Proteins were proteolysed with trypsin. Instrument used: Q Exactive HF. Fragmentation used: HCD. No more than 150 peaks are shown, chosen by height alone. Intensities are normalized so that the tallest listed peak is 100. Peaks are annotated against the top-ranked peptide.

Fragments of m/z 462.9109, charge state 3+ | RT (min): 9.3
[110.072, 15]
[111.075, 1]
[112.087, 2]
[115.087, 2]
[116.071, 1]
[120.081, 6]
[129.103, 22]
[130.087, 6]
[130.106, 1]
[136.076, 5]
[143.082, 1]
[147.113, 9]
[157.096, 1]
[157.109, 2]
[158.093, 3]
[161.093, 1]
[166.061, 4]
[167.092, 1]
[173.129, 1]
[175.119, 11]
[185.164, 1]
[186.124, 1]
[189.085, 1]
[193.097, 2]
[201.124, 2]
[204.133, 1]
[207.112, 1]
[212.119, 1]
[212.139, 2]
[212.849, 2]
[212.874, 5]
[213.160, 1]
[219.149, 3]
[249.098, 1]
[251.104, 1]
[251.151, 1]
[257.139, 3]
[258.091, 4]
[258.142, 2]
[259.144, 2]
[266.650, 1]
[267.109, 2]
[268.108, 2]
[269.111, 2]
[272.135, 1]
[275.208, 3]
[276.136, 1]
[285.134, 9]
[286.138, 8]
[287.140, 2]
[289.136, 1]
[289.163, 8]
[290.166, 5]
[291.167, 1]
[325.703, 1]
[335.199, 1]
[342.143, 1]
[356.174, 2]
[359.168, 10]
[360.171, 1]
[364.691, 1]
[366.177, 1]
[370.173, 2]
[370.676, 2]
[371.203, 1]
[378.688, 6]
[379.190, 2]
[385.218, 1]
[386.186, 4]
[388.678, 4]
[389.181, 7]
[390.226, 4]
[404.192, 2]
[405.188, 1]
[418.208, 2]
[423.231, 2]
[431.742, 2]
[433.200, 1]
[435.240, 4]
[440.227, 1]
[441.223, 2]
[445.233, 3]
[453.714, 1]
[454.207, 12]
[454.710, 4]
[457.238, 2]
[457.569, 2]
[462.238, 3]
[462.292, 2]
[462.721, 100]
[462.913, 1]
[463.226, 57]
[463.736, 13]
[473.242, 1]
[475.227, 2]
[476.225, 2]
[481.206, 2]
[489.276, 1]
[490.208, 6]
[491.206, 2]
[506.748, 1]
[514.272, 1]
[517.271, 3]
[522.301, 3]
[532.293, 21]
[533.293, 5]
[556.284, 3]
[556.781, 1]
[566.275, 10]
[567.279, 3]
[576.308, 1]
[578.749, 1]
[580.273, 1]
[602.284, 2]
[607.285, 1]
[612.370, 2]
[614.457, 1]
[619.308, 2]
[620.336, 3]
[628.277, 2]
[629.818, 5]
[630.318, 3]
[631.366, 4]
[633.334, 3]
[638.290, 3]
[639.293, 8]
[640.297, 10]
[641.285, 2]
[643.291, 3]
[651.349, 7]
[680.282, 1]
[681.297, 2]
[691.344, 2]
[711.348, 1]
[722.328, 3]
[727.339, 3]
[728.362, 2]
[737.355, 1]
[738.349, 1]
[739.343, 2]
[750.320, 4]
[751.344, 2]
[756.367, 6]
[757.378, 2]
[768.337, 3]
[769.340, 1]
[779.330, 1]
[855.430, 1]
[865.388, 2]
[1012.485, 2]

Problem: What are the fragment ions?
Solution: imm H (110.07), imm H 13C (111.08), imm F (120.08), y1-18 (129.10), y1-17 (130.09), y1-18 13C (130.11), y1 (147.11), y4^2+ (266.65), y2 (275.21), int EHV (366.18), b6-17^2+ (370.17), b6-17^2+ 13C (370.68), b6^2+ (378.69), b6^2+ 13C (379.19), int PC(+57.02)K (386.19), y3-17 (418.21), y3 (435.24), y7-18^2+ (440.23), parent-17^3+ (457.24), parent-17^3+ 13C (457.57), parent^3+ (462.91), b4-17 (473.24), int VDEH (481.21), y8^2+ (506.75), y4 (532.29), y4 13C (533.29), y9^2+ (556.28), y9^2+ 13C (556.78), b5-17 (602.28), b5 (619.31), y10^2+ (629.82), y10^2+ 13C (630.32), y5 (631.37), b6-17 (739.34), b6 (756.37), b7 (855.43), y8 (1012.49)

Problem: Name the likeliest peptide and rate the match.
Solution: KFVDEHVPC(+57.02)KK, 0.99

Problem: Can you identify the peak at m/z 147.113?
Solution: What appears at m/z 147.113 is y1, namely the last residue (K), charge 1+.

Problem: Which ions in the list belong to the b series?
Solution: b5, b6 and b7.